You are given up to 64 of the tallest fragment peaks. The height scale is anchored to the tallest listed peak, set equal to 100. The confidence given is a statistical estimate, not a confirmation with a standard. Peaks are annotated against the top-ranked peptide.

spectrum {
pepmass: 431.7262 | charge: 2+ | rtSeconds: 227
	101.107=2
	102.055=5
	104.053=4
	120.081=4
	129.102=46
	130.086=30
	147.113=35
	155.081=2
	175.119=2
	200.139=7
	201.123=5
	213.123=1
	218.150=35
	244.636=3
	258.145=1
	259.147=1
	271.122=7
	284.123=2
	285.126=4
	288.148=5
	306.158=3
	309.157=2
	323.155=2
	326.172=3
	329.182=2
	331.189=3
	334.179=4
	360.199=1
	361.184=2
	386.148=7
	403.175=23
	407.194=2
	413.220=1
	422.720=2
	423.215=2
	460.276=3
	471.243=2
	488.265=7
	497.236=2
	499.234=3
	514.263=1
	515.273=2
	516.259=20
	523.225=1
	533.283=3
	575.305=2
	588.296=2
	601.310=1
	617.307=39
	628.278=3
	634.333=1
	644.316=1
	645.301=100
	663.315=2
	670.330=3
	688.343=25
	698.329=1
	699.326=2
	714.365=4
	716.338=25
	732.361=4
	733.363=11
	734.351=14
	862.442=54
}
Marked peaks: {"y(1) +K": 147.113, "y(2) +A": 218.150, "y(4) +LE": 460.276, "y(5) +D": 575.305, "b(2) +MR": 288.148, "b(3) +D": 403.175, "b(4) +L": 516.259, "b(5) +E": 645.301, "b(5)^2": 323.155, "b(6) +A": 716.338, "y(1)-18": 129.102, "y(1)-17": 130.086, "y(2)-18": 200.139, "y(2)-17": 201.123, "y(3)-18": 329.182, "b(2)-17": 271.122, "b(3)-17": 386.148, "b(4)-17": 499.234, "b(5)-17": 628.278, "b(6)-18": 698.329, "a(4)": 488.265, "a(5)": 617.307, "a(6)": 688.343, "precursor-18^2": 422.720, "precursor-17^2": 423.215, "precursor": 862.442, "internal RDLE": 514.263, "imm K": 101.107, "imm E": 102.055, "imm M": 104.053}
Possible peptides:
1. MRDLEAK - firm, 98%
Matched intensity: 84%
Measured neutral mass: 861.438 Da

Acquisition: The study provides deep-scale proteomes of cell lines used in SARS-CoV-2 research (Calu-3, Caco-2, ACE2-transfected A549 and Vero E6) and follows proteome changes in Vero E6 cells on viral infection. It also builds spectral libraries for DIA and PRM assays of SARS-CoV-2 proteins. The digestion used trypsin. The instrument was Orbitrap Fusion Lumos.